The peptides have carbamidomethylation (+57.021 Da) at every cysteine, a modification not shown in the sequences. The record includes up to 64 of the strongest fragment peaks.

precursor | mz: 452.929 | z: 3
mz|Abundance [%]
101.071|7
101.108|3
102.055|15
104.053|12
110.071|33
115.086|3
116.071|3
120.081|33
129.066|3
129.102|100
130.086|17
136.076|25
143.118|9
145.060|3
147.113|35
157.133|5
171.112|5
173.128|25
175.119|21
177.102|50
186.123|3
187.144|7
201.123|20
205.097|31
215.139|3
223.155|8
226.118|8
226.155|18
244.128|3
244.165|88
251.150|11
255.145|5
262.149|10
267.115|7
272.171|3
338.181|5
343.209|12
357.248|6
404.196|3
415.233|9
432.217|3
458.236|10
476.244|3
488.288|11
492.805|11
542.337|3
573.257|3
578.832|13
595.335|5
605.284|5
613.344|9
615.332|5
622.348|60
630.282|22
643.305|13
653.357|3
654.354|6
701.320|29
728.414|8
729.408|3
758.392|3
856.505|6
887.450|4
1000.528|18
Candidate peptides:
1) ISGDKKLEEIPK, 0.99
Modifications: none; Chemical formula: C60H105N15O20; Theoretical neutral mass: 1355.7660 Da; Backbone bonds with an ion: 9 of 11; Protein match: 26S proteasome non-ATPase regulatory subunit 12 (PSMD12, O00232); Location: 290-301; Organism: Homo sapiens; Order not shown by the fragments: G3-D4
Interpreted peaks: 101.11 [imm. K]; 102.06 [imm. E]; 129.10 [y1-H2O]; 130.09 [y1-NH3]; 147.11 [y1]; 173.13 [a2]; 201.12 [b2]; 226.16 [y2-H2O]; 244.17 [y2]; 357.25 [y3]; 415.23 [y11+++]; 492.81 [y8++]; 578.83 [y10++]; 613.34 [y11-H2O++]; 615.33 [y5]; 622.35 [y11++]; 728.41 [y6]; 856.51 [y7]; 1000.53 [b9]

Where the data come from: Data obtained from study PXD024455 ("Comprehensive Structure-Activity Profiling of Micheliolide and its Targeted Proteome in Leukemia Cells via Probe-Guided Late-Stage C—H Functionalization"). Species sampled: Homo sapiens. Sample conditions: strain: M9-ENL1; material: cell lysate; extract: neutravidin pull-down with biotinylated micheliolide probe. The enzyme used for digestion was trypsin. Instrument: Q Exactive Plus; fragmentation: HCD.